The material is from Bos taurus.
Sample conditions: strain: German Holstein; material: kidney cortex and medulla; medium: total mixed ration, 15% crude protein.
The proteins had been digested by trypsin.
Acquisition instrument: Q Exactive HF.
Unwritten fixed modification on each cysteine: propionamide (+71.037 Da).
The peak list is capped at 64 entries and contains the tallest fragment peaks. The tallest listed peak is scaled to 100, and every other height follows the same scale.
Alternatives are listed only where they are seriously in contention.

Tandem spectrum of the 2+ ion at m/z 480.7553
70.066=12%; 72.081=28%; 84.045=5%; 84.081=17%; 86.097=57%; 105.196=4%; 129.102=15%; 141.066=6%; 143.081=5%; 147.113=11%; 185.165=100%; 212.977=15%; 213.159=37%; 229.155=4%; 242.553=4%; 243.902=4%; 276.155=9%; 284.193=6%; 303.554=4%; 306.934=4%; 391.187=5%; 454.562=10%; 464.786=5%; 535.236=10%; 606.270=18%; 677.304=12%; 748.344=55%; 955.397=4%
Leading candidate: VIAAAGSDEK
Confidence: 0.99
Other possibilities: n/a
Formula: C40H69N11O16; Monoisotopic mass: 959.4924 Da; Error: +3.8 ppm; Intensity explained: 83%; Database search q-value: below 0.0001; Stretches of unproven order: V1-I2, G6-S7
Interpreted peaks:
imm V: 72.081
imm E-18: 84.045
imm K-17: 84.081
imm L/I: 86.097
y1-18: 129.102
int AA: 143.081
y1: 147.113
a2: 185.165
b2: 213.159
y2: 276.155
b3: 284.193
y3: 391.187
y5: 535.236
y6: 606.270
y7: 677.304
y8: 748.344